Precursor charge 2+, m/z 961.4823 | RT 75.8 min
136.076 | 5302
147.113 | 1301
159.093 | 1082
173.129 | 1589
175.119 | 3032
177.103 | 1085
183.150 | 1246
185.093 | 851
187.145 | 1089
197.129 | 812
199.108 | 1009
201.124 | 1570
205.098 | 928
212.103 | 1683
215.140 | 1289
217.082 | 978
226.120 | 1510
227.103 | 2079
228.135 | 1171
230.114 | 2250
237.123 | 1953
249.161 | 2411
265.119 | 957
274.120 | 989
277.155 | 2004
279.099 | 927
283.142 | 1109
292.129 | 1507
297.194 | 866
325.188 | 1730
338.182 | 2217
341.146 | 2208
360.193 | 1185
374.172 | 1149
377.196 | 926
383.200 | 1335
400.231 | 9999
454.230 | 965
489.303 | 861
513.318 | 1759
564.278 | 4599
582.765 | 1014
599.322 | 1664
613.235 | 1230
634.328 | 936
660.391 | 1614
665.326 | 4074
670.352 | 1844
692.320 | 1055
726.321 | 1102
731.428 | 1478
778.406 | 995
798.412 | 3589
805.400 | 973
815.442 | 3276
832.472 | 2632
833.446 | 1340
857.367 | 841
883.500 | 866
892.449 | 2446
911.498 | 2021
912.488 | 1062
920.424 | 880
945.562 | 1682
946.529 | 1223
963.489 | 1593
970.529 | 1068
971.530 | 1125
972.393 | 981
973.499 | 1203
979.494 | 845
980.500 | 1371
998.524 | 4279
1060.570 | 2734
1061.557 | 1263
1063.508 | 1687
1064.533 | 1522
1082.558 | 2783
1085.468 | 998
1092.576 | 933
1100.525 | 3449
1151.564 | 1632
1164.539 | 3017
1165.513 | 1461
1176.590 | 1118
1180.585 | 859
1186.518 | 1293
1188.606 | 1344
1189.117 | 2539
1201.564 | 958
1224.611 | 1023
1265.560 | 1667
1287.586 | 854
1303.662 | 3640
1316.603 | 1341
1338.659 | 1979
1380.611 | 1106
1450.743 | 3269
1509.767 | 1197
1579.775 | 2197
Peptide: GATIEFNEDITAFIPQR
ID confidence: high
Alternatives: -
Precursor error: -4.2 ppm
Share of listed intensity explained: 26%
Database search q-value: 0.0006
Measured neutral mass: 1920.950 Da
Order not fixed by the main ion series: G1-T3, N7-E8, P15-Q16
Fragment matches:
175.119 y1
212.103 b3-H2O
230.114 b3
325.188 b4-H2O
383.200 y3-NH3
400.231 y3
454.230 b5-H2O
513.318 y4
660.391 y5
731.428 y6
815.442 y7-NH3
832.472 y7
945.562 y8
1060.570 y9
1303.662 y11
1450.743 y12
1579.775 y13

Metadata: The sample was taken from Maribacter sp. MAR_2009_72. Proteins were digested with trypsin. Instrument = Q Exactive HF; fragmentation = HCD.